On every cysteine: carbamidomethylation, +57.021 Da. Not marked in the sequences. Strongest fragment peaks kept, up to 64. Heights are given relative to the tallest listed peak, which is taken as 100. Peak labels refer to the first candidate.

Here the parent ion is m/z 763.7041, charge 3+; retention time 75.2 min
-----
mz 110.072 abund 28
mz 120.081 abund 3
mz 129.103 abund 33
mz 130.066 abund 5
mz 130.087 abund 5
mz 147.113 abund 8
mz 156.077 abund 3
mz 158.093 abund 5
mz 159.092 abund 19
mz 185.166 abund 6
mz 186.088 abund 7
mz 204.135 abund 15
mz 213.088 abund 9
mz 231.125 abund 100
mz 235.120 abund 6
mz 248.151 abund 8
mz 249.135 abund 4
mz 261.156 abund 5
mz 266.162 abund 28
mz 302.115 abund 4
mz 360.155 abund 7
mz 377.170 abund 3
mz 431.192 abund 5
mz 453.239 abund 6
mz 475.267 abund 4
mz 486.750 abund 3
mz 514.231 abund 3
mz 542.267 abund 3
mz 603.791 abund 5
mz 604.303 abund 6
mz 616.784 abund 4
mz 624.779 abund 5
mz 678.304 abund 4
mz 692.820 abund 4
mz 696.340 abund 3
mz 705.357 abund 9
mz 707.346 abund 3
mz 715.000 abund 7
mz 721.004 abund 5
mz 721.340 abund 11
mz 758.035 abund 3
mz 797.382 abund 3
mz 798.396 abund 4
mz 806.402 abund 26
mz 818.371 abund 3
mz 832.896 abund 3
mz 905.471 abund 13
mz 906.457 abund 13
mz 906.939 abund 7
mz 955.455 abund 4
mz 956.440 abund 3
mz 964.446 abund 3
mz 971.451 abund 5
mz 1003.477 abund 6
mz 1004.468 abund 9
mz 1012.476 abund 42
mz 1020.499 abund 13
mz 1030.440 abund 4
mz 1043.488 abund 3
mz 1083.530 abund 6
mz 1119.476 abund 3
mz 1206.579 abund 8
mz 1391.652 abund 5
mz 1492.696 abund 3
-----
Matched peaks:
Imm-H 110.072
Imm-F 120.081
y(1)-H2O 129.103
y(1)-NH3 130.087
y(1) 147.113
int(GQ-CO) 158.093
Imm-W 159.092
int(GQ) 186.088
y(2) 204.135
int(PD) 213.088
int(HP) 235.120
b(2)-H2O 248.151
b(2)-NH3 249.135
b(2) 266.162
int(WD) 302.115
int(PDF) 360.155
int(PDFA) 431.192
y(8)++ 453.239
y(4) 475.267
b(10)++ 542.267
y(10)++ 603.791
y(5) 604.303
b(12)++ 692.820
b(6) 696.340
y(6) 705.357
y(19)+++ 721.004
y(19)+++ M+1 721.340
p-NH3+++ 758.035
y(7) 806.402
y(15)++ 832.896
y(8) 905.471
b(9) 955.455
y(9)-NH3 1003.477
y(18)++ 1012.476
y(9) 1020.499
b(18)++ 1043.488
b(10) 1083.530
y(10) 1206.579
y(12) 1391.652
y(13) 1492.696
Putative peptide: KHPDFATTGQWDVTTERDGK
Confidence: 0.99
PTMs: none
Molecular formula: C99H149N29O34
Theoretical neutral mass: 2288.0822 Da
Matched intensity: 65%
Protein match: Flavin-containing monooxygenase 3 (FMO3, P31513)
Order not fixed by the main ion series: P3-F5, R17-D18

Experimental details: In terms of species, the sample is from Homo sapiens. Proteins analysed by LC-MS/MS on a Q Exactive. Experimental condition: method: Q Exactive, LC-MS/MS. Note that fragmentation was by HCD.